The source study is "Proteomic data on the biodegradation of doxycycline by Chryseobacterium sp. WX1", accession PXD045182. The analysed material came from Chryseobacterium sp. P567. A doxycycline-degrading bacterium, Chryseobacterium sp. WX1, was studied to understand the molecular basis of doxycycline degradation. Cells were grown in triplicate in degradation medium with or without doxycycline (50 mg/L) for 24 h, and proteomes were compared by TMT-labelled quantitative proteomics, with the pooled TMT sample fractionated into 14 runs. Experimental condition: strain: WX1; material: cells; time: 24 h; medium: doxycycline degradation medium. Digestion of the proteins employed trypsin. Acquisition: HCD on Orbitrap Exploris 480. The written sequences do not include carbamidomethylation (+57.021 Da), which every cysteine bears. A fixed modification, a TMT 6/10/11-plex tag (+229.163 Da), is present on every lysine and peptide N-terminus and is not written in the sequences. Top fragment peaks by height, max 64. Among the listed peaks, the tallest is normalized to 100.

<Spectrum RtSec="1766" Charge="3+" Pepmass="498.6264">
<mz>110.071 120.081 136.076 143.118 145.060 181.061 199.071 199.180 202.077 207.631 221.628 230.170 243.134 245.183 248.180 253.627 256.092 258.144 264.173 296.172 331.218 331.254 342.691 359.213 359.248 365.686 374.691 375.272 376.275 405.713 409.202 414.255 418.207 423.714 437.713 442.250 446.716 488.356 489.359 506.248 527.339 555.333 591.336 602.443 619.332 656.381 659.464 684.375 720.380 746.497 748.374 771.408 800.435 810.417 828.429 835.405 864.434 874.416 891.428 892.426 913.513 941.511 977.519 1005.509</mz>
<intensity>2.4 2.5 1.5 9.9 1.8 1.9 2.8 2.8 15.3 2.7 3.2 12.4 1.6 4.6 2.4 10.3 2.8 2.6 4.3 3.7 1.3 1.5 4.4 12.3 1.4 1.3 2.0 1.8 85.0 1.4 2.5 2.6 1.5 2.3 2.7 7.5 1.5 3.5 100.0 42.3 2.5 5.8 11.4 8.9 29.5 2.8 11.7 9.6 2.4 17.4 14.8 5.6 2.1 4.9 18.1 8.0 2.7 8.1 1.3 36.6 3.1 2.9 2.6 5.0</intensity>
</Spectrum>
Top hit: EM[+15.9949]LESGIIK - 0.99
Elemental formula: C60[13C]8H118N12[15N]2O20S
Matched intensity: 81%
Bond coverage: 8 of 8
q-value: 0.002
Order not fixed by the main ion series: none
Annotated peaks:
145.06	SG internal
230.17	tag ion
243.13	LE internal
245.18	y2++
258.14	SGI internal
331.22	a1
359.21	b1
359.25	y1-NH3
376.28	y1
442.25	b2-CH4SO
489.36	y2
506.25	b2
555.33	b3-CH4SO
591.34	a3
602.44	y3
619.33	b3
659.46	y4
684.38	b4-CH4SO
720.38	a4
746.50	y5
748.37	b4
771.41	b5-CH4SO
828.43	b6-CH4SO
835.41	b5
864.43	a6
874.42	b6-H2O
892.43	b6
941.51	b7-CH4SO
977.52	a7
1005.51	b7